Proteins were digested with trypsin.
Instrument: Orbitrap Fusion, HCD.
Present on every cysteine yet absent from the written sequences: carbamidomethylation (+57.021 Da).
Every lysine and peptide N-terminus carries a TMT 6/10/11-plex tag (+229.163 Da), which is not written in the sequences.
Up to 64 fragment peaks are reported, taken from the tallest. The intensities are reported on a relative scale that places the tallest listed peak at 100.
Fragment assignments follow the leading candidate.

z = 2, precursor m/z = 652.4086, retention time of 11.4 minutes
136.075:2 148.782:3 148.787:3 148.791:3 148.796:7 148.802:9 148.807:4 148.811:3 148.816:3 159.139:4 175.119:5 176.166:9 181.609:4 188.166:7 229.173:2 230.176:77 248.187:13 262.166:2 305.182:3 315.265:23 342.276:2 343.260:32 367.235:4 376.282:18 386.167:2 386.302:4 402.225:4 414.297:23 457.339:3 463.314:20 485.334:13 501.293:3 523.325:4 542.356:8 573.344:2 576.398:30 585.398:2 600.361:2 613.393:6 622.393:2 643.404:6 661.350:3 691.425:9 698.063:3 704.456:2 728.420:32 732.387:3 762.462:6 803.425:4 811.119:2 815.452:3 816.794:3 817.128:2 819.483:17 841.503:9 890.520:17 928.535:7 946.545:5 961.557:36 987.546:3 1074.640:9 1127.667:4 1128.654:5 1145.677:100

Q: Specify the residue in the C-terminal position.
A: Lysine (K)

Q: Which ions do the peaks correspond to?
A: a1 315.265, b1 343.260, y1 376.282, a2 386.302, b2 414.297, a3 457.339, y2 463.314, b3 485.334, b4 542.356, y3 576.398, a5 585.398, b5 613.393, parent-H2O^2+ 643.404, y4 691.425, b6 728.420, y5 762.462, y6 819.483, b7 841.503, y7 890.520, b8 928.535, y8 961.557

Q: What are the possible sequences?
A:
1. IAAGADISK | 99%

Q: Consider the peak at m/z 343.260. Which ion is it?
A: The identity of the m/z 343.260 peak is b1: the first residue (I), charge 1+.